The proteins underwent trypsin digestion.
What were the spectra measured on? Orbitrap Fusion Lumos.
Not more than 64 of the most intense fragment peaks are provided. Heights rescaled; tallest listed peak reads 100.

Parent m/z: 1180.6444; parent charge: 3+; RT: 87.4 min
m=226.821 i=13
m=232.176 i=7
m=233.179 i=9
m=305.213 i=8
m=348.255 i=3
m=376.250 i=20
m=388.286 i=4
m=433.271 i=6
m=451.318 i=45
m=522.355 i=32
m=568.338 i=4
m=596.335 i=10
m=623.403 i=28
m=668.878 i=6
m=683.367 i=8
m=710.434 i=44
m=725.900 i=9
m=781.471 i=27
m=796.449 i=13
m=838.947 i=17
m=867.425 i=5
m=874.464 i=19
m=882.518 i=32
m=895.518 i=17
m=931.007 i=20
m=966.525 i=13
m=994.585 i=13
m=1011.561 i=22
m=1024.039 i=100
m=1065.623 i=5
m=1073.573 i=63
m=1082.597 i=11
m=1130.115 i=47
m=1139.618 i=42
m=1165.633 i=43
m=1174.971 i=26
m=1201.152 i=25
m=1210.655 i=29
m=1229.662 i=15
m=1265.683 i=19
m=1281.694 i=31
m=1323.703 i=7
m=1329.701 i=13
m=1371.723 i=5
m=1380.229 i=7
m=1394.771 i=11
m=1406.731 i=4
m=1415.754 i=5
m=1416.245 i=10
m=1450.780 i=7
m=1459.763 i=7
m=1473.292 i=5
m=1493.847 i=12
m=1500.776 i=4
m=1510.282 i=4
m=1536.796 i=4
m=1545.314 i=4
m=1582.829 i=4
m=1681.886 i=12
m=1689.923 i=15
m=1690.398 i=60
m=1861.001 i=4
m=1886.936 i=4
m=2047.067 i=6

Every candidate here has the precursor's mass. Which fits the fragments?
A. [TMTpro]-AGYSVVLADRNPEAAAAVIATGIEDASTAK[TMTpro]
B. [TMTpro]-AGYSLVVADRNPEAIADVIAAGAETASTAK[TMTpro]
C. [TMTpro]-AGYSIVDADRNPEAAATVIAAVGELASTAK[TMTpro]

Candidate B, [TMTpro]-AGYSLVVADRNPEAIADVIAAGAETASTAK[TMTpro]. Matching the b and y ions to the spectrum gives 20 for A, 41 for B and 17 for C.

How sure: confident
Assigned peaks: 305.213 whole tag, 348.255 a1, 376.250 b1, 433.271 b2, 451.318 y1, 522.355 y2, 568.338 a3, 596.335 b3, 623.403 y3, 668.878 b10++, 683.367 b4, 710.434 y4, 725.900 b11++, 781.471 y5, 796.449 b5, 838.947 b13++, 874.464 b14++, 882.518 y6, 895.518 b6, 931.007 b15++, 966.525 b16++, 994.585 b7, 1011.561 y7, 1024.039 b17++, 1065.623 b8, 1073.573 b18++, 1082.597 y8, 1130.115 b19++, 1139.618 y9, 1165.633 b20++, 1174.971 precursor-NH3+++, 1201.152 b21++, 1210.655 y10, 1229.662 b22++, 1281.694 y11, 1329.701 b24++, 1371.723 b25-NH3++, 1380.229 b25++, 1394.771 y12, 1406.731 b26-H2O++, 1415.754 b26++, 1416.245 b26++ iso1, 1450.780 b11, 1493.847 y13, 1500.776 b28-H2O++, 1536.796 b29-NH3++, 1545.314 b29++, 1582.829 y29++, 1861.001 b15, 2047.067 b17